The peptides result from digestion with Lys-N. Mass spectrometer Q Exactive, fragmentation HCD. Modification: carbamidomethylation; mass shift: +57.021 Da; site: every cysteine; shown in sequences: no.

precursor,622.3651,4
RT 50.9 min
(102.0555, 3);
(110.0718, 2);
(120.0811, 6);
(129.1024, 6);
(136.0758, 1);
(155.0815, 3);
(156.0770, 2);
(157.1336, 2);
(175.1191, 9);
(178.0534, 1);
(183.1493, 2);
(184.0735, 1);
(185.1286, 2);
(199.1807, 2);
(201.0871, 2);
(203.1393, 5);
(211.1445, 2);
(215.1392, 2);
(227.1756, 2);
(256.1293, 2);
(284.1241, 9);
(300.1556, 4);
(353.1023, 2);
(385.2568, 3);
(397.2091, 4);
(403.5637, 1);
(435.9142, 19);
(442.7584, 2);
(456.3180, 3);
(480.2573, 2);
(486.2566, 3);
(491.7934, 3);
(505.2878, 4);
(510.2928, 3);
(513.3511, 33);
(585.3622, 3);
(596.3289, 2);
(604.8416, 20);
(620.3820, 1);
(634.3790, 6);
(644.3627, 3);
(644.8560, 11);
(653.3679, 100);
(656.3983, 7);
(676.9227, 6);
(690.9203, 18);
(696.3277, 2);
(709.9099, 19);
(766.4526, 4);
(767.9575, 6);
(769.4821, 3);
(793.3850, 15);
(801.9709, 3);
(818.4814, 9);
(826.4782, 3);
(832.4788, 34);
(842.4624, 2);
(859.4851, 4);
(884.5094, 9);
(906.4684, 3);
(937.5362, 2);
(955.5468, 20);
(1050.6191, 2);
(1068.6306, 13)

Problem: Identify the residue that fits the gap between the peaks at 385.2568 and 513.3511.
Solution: A residue mass of 128.0950, that of lysine (K), matches the observed gap of 128.0943.

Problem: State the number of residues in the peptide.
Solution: 22 amino acid residues.

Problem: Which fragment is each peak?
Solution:
y1 +R: 175.12
y3 +PL: 385.26
y4 +K: 513.35
y7 +PTD: 826.48
y8^2 +R: 491.79
y10^2 +PE: 604.84
y10^3: 403.56
y11^2 +P: 653.37
y11^3: 435.91
y12^2 +I: 709.91
y13^2 +I: 766.45
y14^2 +A: 801.97
y15^2 +D: 859.49
b4: 456.32
b5 +E: 585.36
b6 +A: 656.40
b7 +L: 769.48
b8 +D: 884.51
b8^2: 442.76
b9 +A: 955.55
b10 +I: 1068.63
y10-NH3^2: 596.33
y11-H2O^2: 644.36
y11-NH3^2: 644.86
b9-H2O: 937.54
b10-H2O: 1050.62
AL-CO internal: 157.13
IP-CO internal: 183.15
AL internal: 185.13
LI-CO internal: 199.18
EA internal: 201.09
IP internal: 211.14
TL internal: 215.14
LI internal: 227.18
ALD internal: 300.16
PPER internal: 480.26
PERPTD internal: 696.33
E immonium: 102.06

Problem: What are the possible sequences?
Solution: KTLIEALDAIIPPERPTDKPLR
Probability: 0.99

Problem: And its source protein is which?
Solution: Elongation factor 1-alpha (A0A1I8GGZ6), residues 233 to 254 (other genes whose proteins hold it: 6).

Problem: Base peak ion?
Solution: That peak, m/z 653.3679, is y11^2: the last 11 residues (PPERPTDKPLR), charge 2+.